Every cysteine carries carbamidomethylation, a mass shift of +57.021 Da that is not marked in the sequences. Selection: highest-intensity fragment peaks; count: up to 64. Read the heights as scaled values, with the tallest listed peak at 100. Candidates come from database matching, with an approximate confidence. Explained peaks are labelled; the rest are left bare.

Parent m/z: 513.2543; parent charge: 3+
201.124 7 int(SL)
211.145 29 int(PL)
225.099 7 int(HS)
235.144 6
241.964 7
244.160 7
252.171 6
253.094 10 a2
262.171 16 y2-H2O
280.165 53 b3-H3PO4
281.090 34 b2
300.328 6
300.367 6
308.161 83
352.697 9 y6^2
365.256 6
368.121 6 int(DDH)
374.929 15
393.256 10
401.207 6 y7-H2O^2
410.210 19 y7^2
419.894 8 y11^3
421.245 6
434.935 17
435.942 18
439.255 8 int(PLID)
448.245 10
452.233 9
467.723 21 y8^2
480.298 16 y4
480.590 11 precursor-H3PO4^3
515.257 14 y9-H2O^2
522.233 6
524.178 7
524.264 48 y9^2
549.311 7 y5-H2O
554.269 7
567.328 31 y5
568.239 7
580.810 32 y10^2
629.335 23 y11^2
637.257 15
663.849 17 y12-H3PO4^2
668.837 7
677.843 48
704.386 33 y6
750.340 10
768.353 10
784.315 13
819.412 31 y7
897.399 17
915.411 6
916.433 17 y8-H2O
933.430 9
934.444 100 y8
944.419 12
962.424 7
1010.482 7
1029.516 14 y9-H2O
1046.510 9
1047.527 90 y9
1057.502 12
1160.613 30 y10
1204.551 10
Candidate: IS(+79.97)PLIDDHSSLEK(+4.03) 0.99
Mods: phosphorylation on S2 and a SILAC label on K13 | Formula: C63H101[2H]4N16O26P | Precursor error: +2.3 ppm | Matched intensity: 63% | Protein: Gypsy retrotransposon integrase-like protein 1 (GIN1, Q9NXP7) | Organism: Homo sapiens | Neutral mass: 1536.741 Da

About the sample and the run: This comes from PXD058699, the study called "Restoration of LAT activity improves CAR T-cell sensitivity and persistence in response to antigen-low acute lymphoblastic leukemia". Sample: Homo sapiens. Conditions of this sample: strain: Jurkat (CD22BBz CAR clone) co-incubated with NALM6; material: cells; time: 15 min co-incubation; extract: phosphopeptides (TiO2 and Fe-NTA enrichment); fraction: high pH fraction 11. Peptides were generated by digestion with trypsin. Fragmentation was carried out by HCD, with Q Exactive HF-X as the instrument.